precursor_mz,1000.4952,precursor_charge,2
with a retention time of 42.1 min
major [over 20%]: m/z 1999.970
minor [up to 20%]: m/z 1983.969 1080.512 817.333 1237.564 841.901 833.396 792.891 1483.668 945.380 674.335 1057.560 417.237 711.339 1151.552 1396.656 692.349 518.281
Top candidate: FGIVTSSAGTGTTEDTEAKK
Estimated confidence: 60%
Observed mass: 1998.976 Da
Annotation: 674.335 is y6-NH3; 692.349 is b7; 833.396 is y17-NH3^2+; 841.901 is y17^2+; 1999.970 is prec

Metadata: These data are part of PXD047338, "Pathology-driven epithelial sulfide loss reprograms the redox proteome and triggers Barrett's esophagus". Source species: Homo sapiens. Conditions of this sample: material: esophageal biopsy. Protein cleavage by trypsin. Measurements were performed with timsTOF Pro 2 as the instrument.